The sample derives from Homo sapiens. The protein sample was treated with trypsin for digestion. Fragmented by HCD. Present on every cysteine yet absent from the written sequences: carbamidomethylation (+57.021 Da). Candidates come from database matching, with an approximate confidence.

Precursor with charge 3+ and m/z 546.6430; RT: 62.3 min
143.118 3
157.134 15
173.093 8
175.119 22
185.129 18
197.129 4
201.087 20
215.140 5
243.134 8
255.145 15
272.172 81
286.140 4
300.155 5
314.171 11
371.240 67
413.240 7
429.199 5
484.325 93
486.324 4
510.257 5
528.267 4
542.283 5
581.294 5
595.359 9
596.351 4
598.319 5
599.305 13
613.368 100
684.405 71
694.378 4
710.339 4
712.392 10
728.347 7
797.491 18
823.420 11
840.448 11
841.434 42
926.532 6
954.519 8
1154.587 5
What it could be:
1) IAQ(deam)DLGLELAELVPR (confident, 99%)
Modified residues: deamidation on Q3 | Chemical formula: C73H124N18O24 | Calculated mass: 1636.9036 Da | Error: +2.2 ppm | Intensity explained: 94% | Measured neutral mass: 1636.907 Da | Residues whose order the peaks leave open: I1-A2
Peak identities:
157.134,a2
173.093,int. AQ(deam)-CO
175.119,y1
185.129,b2
197.129,int. VP
201.087,int. AQ(deam)
215.140,int. LE-CO
243.134,int. LE
255.145,y2-NH3
272.172,y2
286.140,int. DLG
300.155,int. GLE
314.171,b3
371.240,y3
413.240,int. LGLE
429.199,b4
484.325,y4
542.283,b5
581.294,b6-H2O
595.359,y5-H2O
599.305,b6
613.368,y5
684.405,y6
694.378,b7-H2O
712.392,b7
797.491,y7
823.420,b8-H2O
841.434,b8
926.532,y8
954.519,b9
1154.587,b11